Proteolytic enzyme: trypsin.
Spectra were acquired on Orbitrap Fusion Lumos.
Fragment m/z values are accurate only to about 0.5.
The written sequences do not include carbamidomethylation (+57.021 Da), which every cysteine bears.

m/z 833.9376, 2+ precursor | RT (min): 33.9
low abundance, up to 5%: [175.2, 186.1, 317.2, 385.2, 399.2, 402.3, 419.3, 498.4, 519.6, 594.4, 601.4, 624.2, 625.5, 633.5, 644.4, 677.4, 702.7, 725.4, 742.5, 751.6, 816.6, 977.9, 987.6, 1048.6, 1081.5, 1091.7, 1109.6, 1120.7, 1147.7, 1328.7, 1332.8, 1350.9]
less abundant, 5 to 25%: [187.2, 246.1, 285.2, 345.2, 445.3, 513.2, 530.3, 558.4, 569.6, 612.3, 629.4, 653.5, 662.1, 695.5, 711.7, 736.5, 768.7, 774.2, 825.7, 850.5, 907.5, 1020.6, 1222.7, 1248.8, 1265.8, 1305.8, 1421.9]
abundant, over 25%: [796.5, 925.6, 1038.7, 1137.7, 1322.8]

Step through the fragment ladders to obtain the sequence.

The precursor ion at m/z 833.9376 carries charge 2+, so its neutral mass is 1665.861 Da.

y series, C-terminal residue first, counted from water plus a proton (19.018):
y1 175.2: +156.2 = R
y(n) 445.3: +270.1 = maybe N + R; order not shown
y(n) 558.4: +113.1 = L/I
y(n) 695.5: +137.1 = H
y(n) 796.5: +101.0 = T
y(n) 925.6: +129.1 = E
y(n) 1038.7: +113.1 = L/I
y(n) 1137.7: +99.0 = V
y(n) 1265.8: +128.1 = K/Q
y(n) 1322.8: +57.0 = G
y(n) 1421.9: +99.1 = V
Delta (MH+ - last y): 245.0 = maybe M + N; order not shown

Reading from the N-terminal end, the b series starts at a proton (1.007):
b2 246.1: +245.1 = maybe M + N; order not shown
b3 345.2: +99.1 = V
b4 402.3: +57.1 = G
b5 530.3: +128.0 = K/Q
b6 629.4: +99.1 = V
b7 742.5: +113.1 = L/I
b(n) 1109.6: +367.1 = a gap, left open
b(n) 1222.7: +113.1 = L/I
b(n) 1350.9: +128.2 = maybe K/Q, or A + G; order not shown
Remainder from the last b ion to MH+ minus water: 298.0 = a gap, left open

From b 1350.9, y 175.2 and the neutral mass: 141.8 = possibly A + A

Result: [gap 245.1]VG(K/Q)VLETHL[gap 128.2][gap 141.8]R, incomplete where a mass is shown. Read L as L or I.

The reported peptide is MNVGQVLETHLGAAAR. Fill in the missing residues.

245.1: MN, 245.083 by calculation
128.2: GA, 128.059 by calculation
141.8: AA, 142.074 by calculation
Whole peptide: calculated 1665.862 Da, measured 1665.861.

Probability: 99%
Peak identities:
175.2  y1
445.3  y5
558.4  y6
695.5  y7
796.5  y8
925.6  y9
1038.7  y10
1137.7  y11
1265.8  y12
633.5  y12²⁺
1322.8  y13
662.1  y13²⁺
1421.9  y14
768.7  y15²⁺
246.1  b2
345.2  b3
402.3  b4
530.3  b5
629.4  b6
742.5  b7
1109.6  b10
1222.7  b11
1350.9  b13
677.4  y7-H2O
907.5  y9-H2O
1020.6  y10-H2O
1120.7  y11-NH3
1248.8  y12-NH3
1305.8  y13-NH3
385.2  b4-NH3
513.2  b5-NH3
612.3  b6-NH3
725.4  b7-NH3
1091.7  b10-H2O
1332.8  b13-H2O
601.4  a6
711.7  y14²⁺ or b14²⁺
825.7  p-NH3²⁺